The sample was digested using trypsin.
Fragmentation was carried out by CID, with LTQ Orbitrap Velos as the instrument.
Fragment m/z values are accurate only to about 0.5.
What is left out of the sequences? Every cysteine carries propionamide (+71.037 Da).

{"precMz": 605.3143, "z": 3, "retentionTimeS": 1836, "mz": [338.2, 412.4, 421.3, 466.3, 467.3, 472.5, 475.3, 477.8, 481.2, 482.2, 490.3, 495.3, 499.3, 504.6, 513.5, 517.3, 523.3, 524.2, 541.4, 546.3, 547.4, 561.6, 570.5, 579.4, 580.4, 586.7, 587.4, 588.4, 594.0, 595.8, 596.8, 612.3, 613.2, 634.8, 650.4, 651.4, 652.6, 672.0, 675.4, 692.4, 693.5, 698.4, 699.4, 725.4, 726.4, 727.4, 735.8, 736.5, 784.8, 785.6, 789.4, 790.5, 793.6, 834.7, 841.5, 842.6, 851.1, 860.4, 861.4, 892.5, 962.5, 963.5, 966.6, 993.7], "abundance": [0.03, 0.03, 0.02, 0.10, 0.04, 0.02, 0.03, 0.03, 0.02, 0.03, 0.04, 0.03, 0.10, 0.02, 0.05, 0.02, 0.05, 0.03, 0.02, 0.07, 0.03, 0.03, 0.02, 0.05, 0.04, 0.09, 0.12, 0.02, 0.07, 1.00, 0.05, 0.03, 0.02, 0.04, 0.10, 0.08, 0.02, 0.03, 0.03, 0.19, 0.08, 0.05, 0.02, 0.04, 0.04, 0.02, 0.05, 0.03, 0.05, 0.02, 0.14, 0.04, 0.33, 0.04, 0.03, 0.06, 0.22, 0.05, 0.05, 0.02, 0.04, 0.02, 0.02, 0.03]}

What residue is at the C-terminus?
That is lysine (K).

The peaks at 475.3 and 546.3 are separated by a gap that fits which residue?
The separation is 71.0, consistent with alanine (A) at residue mass 71.0.

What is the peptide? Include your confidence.
IDDQKIQIANEAEAQK [0.99]

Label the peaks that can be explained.
475.3 [y4] | 546.3 [y5] | 547.4 [y5+i] | 675.4 [y6] | 789.4 [y7] | 790.5 [y7+i] | 793.6 [y14²⁺] | 841.5 [b7] | 851.1 [y15²⁺] | 860.4 [y8]

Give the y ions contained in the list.
y4, y5, y6, y7, y8, y14 and y15.

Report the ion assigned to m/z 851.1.
Peak m/z 851.1 -> y15²⁺: the last 15 residues (DDQKIQIANEAEAQK), charge 2+.